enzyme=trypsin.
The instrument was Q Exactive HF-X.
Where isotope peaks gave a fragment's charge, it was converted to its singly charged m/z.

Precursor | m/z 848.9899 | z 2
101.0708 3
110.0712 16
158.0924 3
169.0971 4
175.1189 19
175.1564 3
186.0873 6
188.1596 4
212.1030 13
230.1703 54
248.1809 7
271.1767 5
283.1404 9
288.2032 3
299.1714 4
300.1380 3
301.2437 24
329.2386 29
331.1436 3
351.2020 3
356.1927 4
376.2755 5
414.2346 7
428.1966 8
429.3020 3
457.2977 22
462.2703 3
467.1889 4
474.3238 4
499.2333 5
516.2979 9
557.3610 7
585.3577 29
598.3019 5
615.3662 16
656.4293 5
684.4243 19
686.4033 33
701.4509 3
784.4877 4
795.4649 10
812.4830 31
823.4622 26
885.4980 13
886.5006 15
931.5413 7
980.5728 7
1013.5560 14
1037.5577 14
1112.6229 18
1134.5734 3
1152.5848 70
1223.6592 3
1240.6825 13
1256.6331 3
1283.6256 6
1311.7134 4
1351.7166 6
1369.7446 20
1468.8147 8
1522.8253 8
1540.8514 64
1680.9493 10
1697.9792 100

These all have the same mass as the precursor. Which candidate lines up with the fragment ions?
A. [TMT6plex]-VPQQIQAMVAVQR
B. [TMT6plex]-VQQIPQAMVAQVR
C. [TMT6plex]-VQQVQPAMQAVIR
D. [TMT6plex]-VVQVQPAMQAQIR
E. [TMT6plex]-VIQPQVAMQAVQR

Answer C: [TMT6plex]-VQQVQPAMQAVIR. Matched b and y ions per candidate: 2 for A, 6 for B, 12 for C, 4 for D and 2 for E.

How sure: very strong, 99%
Matched peaks:
175.1189 y1 +R
288.2032 y2 +I
885.4980 y8
1013.5560 y9 +Q
1112.6229 y10 +V
1240.6825 y11 +Q
329.2386 b1 +[TMT6plex]-V
457.2977 b2 +Q
585.3577 b3 +Q
684.4243 b4 +V
812.4830 b5 +Q
980.5728 b7 +PA
158.0924 y1-NH3
271.1767 y2-NH3
1223.6592 y11-NH3
1351.7166 y12-NH3
301.2437 a1
429.3020 a2
557.3610 a3
656.4293 a4
784.4877 a5
299.1714 int QAV
300.1380 int PAM
331.1436 int AMQ
356.1927 int QQV
428.1966 int QPAM
499.2333 int PAMQA
598.3019 int PAMQAV
101.0708 Imm-Q
230.1703 tag ion